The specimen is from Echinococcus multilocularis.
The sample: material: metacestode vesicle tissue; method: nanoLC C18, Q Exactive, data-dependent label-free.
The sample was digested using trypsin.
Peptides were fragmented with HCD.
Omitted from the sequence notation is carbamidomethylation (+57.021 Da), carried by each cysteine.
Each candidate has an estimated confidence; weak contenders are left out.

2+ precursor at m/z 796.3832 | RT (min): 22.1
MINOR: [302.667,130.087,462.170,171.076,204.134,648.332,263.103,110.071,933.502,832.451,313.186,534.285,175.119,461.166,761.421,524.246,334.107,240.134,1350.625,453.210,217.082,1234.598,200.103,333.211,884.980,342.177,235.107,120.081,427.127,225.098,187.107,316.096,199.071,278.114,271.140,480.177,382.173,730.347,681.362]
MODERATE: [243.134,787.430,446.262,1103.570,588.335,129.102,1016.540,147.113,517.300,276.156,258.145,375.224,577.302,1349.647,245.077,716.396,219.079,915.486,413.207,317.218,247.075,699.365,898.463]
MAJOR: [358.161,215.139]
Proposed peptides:
- IEDMSTQAQAAAVEK 0.99
PTMs: none; Elemental formula: C65H110N18O26S; Calculated monoisotopic mass: 1590.7559 Da; Error: -2.6 ppm; Matched intensity: 73%; Bonds covered: 13 of 14; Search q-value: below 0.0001; Protein: Nascent polypeptide associated complex subunit (EmuJ_001007300, A0A068YCS1); Residues: 114-128; Precursor neutral mass: 1590.752 Da
What each peak is: 129.102 y1-18 | 130.087 y1-17 | 147.113 y1 | 200.103 internal-QA | 215.139 a2 | 217.082 internal-ED-28 | 219.079 internal-MS | 243.134 b2 | 245.077 internal-ED | 247.075 internal-DM | 258.145 y2-18 | 271.140 internal-AQA | 276.156 y2 | 313.186 internal-AAAV | 316.096 internal-DMS-18 | 334.107 internal-DMS | 342.177 internal-AQAA | 358.161 b3 | 375.224 y3 | 446.262 y4 | 517.300 y5 | 588.335 y6 | 699.365 y7-17 | 716.396 y7 | 787.430 y8 | 898.463 y9-17 | 915.486 y9 | 1016.540 y10 | 1103.570 y11 | 1349.647 y13